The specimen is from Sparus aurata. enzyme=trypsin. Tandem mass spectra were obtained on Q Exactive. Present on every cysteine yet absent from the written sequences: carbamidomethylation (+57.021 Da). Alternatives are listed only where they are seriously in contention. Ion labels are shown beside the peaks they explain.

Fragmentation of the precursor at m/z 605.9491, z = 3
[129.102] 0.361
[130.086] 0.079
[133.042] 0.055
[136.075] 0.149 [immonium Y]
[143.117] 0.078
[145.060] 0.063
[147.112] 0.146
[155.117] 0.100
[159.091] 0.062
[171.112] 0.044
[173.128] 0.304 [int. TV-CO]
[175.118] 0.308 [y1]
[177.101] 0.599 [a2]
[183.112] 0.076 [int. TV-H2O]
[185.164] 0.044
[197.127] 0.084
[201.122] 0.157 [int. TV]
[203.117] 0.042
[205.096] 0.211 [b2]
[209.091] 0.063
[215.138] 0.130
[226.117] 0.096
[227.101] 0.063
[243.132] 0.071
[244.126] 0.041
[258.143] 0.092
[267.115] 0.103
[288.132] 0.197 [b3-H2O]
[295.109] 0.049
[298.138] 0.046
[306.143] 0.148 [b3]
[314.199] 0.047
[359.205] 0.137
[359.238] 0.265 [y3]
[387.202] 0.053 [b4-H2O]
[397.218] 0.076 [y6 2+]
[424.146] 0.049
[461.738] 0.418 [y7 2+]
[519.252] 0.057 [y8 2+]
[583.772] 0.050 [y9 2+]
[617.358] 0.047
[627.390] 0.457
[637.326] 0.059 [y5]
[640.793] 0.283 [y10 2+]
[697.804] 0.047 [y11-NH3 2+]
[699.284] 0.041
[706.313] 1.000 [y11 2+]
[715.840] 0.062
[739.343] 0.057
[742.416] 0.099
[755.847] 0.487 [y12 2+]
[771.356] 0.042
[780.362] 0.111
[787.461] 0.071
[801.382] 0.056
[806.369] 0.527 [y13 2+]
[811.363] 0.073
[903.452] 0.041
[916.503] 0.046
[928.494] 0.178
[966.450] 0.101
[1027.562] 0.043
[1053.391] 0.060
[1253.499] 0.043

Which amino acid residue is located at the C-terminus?
Arginine [R].

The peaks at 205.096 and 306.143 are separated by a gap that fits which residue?
The spacing comes out at 101.047. That corresponds to threonine (T), residue mass 101.048.

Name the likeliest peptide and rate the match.
GFTVMNEDERYDAIR - 0.99